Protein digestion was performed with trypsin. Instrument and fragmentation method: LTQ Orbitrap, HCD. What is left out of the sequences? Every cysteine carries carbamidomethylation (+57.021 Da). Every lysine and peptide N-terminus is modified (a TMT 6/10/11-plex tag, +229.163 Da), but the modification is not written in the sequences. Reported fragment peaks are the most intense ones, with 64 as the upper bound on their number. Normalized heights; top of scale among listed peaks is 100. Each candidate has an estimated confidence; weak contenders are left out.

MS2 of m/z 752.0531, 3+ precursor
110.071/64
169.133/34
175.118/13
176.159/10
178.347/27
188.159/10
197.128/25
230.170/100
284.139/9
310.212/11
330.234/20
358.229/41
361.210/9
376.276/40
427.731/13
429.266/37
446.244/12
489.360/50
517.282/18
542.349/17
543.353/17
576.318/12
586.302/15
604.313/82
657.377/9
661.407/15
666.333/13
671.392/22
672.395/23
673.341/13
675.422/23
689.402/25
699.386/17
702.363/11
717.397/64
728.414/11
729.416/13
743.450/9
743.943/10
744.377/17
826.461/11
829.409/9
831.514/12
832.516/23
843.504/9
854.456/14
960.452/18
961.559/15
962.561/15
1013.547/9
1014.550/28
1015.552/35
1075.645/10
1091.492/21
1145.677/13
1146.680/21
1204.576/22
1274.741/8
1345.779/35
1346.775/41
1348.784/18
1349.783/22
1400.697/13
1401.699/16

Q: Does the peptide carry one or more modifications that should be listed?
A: No, none to report.

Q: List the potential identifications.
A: SEASLHPVLMSEAPWNTR (high)

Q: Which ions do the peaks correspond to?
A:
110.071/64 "immonium H"
169.133/34 "none"
175.118/13 "y1"
176.159/10 "none"
178.347/27 "none"
188.159/10 "none"
197.128/25 "none"
230.170/100 "intact tag"
284.139/9 "none"
310.212/11 "int. PVL"
330.234/20 "none"
358.229/41 "none"
361.210/9 "none"
376.276/40 "none"
427.731/13 "b6++"
429.266/37 "none"
446.244/12 "b2"
489.360/50 "none"
517.282/18 "b3"
542.349/17 "none"
543.353/17 "none"
576.318/12 "a4"
586.302/15 "b4-H2O"
604.313/82 "b4"
657.377/9 "none"
661.407/15 "none"
666.333/13 "none"
671.392/22 "none"
672.395/23 "none"
673.341/13 "y5"
675.422/23 "none"
689.402/25 "a5"
699.386/17 "b5-H2O"
702.363/11 "none"
717.397/64 "b5"
728.414/11 "none"
729.416/13 "none"
743.450/9 "none"
743.943/10 "none"
744.377/17 "y6"
826.461/11 "a6"
829.409/9 "none"
831.514/12 "none"
832.516/23 "none"
843.504/9 "none"
854.456/14 "b6"
960.452/18 "y8"
961.559/15 "none"
962.561/15 "none"
1013.547/9 "none"
1014.550/28 "none"
1015.552/35 "none"
1075.645/10 "none"
1091.492/21 "y9"
1145.677/13 "none"
1146.680/21 "none"
1204.576/22 "y10"
1274.741/8 "none"
1345.779/35 "none"
1346.775/41 "none"
1348.784/18 "none"
1349.783/22 "none"
1400.697/13 "y12"
1401.699/16 "y12 iso1"
Likely also present: QALEGLGDLK, charge 2, m/z 751.45; its peaks: y1 376.276, b2 429.266, y2 489.360, b3 542.349, y4 661.407, b4 671.392, b5 728.414, y6 831.514, b8 1013.547